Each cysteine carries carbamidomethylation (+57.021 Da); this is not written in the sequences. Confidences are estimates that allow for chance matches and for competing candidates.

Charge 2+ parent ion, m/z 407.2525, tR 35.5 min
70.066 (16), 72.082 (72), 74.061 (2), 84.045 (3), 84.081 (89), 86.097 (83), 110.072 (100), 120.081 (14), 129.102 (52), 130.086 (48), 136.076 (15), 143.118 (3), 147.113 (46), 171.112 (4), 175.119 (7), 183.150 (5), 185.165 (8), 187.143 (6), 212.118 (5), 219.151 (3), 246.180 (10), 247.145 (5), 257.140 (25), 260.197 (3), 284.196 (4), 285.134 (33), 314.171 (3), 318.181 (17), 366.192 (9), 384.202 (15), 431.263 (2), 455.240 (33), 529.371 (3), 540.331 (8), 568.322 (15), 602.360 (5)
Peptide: HFVALVK - 0.99
Chemical formula: C40H64N10O8 | Precursor error: -0.5 ppm | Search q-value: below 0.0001 | Measured neutral mass: 812.490 Da | Stretches of unproven order: H1-F2
Peak annotations:
  147.113 y1 +K
  246.180 y2 +V
  529.371 y5 +VAL
  285.134 b2 +HF
  384.202 b3 +V
  455.240 b4 +A
  568.322 b5 +L
  129.102 y1-H2O
  130.086 y1-NH3
  366.192 b3-H2O
  257.140 a2
  540.331 a5
  143.118 internal-VA-CO
  171.112 internal-VA
  219.151 internal-FV-CO
  247.145 internal-FV
  284.196 internal-VAL
  318.181 internal-FVA
  431.263 internal-FVAL
  72.082 Imm-V
  84.081 Imm-K-NH3
  86.097 Imm-L/I
  110.072 Imm-H
  120.081 Imm-F

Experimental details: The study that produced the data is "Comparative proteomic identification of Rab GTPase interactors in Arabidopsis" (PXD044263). The sample derives from Arabidopsis thaliana. Sample details: strain: Col-0; material: roots; treatment: naphthyl acetic acid; dose: 5 µM; time: 3 days after treatment (17 days growth); medium: 0.3x Murashige and Skoog, 1% sucrose, liquid; extract: anti-GFP co-immunoprecipitation of crosslinked microsomes. The digest was prepared with trypsin. Data were collected on Q Exactive.